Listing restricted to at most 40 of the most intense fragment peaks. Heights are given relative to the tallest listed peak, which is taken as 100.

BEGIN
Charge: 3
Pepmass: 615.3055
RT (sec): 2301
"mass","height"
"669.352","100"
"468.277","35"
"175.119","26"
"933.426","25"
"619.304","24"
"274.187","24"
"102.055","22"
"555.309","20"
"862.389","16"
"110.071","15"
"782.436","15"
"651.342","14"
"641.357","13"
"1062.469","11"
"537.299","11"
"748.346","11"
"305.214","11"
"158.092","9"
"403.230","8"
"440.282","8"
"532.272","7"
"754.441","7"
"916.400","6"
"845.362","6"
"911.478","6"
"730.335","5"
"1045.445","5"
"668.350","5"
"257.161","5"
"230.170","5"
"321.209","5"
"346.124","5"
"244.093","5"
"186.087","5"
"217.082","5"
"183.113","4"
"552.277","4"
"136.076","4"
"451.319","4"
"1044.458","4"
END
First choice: (tmtpro)-YSNIEANESEEVR (firm, 99%)
PTMs: a TMTpro tag on the N-terminus
Elemental formula: C71[13C]7H123N19[15N]2O30
Monoisotopic mass: 1842.8920 Da
Precursor error: +1.4 ppm
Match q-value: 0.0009
Source protein: Calpain small subunit 1 (CAPNS1, P04632)
Species: Homo sapiens
Measured neutral mass: 1842.895 Da
Annotation: 669.352 [b3]; 468.277 [b1]; 175.119 [y1]; 933.426 [y8]; 619.304 [y5]; 274.187 [y2]; 102.055 [Imm-E]; 555.309 [b2]; 862.389 [y7]; 782.436 [b4]; 651.342 [b3-H2O]; 641.357 [a3]; 1062.469 [y9]; 537.299 [b2-H2O]; 748.346 [y6]; 305.214 [intact tag]; 158.092 [y1-NH3]; 403.230 [y3]; 440.282 [a1]; 532.272 [y4]; 754.441 [a4]; 916.400 [y8-NH3]; 845.362 [y7-NH3]; 911.478 [b5]; 730.335 [y6-H2O]; 1045.445 [y9-NH3]; 257.161 [y2-NH3]; 346.124 [int(ESE)]; 244.093 [int(NE)]; 186.087 [int(AN)]; 217.082 [int(ES)]; 136.076 [Imm-Y]; 1044.458 [y9-H2O]

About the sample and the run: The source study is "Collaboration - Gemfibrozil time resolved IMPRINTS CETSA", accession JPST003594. The biological material was derived from Homo sapiens. Protease for the digest: trypsin. Tandem mass spectra were obtained on Q Exactive by means of HCD fragmentation.